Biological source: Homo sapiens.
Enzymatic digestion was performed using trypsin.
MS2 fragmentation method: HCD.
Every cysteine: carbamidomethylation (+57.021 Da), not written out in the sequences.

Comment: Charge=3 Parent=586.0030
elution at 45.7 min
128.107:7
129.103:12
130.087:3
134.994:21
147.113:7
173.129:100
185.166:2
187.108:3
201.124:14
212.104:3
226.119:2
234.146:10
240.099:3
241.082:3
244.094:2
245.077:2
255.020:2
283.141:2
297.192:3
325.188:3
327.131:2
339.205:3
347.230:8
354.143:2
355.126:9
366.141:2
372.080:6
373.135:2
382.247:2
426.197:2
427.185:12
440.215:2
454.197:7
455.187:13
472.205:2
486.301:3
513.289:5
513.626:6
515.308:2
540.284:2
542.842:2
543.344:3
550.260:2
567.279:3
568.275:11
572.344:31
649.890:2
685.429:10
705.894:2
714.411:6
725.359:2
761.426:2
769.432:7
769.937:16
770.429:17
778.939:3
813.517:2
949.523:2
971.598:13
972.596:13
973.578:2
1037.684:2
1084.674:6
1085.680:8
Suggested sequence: SIQQ[Deamidated]DVLGTKLPQLSK, probability 0.95
PTMs: deamidation on Q4
Molecular formula: C77H134N20O26
Calculated monoisotopic mass: 1754.9778 Da
Error: +5.3 ppm
Protein match: PWWP domain-containing DNA repair factor 3A (PWWP3A, Q2TAK8)
Position in protein: 523-538
Precursor neutral mass: 1754.987 Da
Residues the ladder does not order: S1-I2, D5-V6, G8-T9, P12-Q13
Labelled peaks:
128.107:7 (?)
129.103:12 (y1-H2O)
130.087:3 (y1-NH3)
134.994:21 (?)
147.113:7 (y1)
173.129:100 (a2)
185.166:2 (?)
187.108:3 (?)
201.124:14 (b2)
212.104:3 (?)
226.119:2 (internal PQ)
234.146:10 (y2)
240.099:3 (?)
241.082:3 (?)
244.094:2 (?)
245.077:2 (internal Q[Deamidated]D)
255.020:2 (?)
283.141:2 (?)
297.192:3 (?)
325.188:3 (?)
327.131:2 (?)
339.205:3 (internal LPQ)
347.230:8 (y3)
354.143:2 (?)
355.126:9 (?)
366.141:2 (?)
372.080:6 (?)
373.135:2 (internal QQ[Deamidated]D)
382.247:2 (?)
426.197:2 (?)
427.185:12 (?)
440.215:2 (b4-H2O)
454.197:7 (?)
455.187:13 (?)
472.205:2 (internal QQ[Deamidated]DV)
486.301:3 (y9 2+)
513.289:5 (?)
513.626:6 (?)
515.308:2 (?)
540.284:2 (?)
542.842:2 (y10 2+)
543.344:3 (?)
550.260:2 (?)
567.279:3 (?)
568.275:11 (?)
572.344:31 (y5)
649.890:2 (y12 2+)
685.429:10 (y6)
705.894:2 (y13-NH3 2+)
714.411:6 (y13 2+)
725.359:2 (?)
761.426:2 (?)
769.432:7 (y14-H2O 2+)
769.937:16 (y14-NH3 2+)
770.429:17 (?)
778.939:3 (?)
813.517:2 (y7)
949.523:2 (?)
971.598:13 (y9)
972.596:13 (y9 isotope)
973.578:2 (?)
1037.684:2 (?)
1084.674:6 (y10)
1085.680:8 (y10 isotope)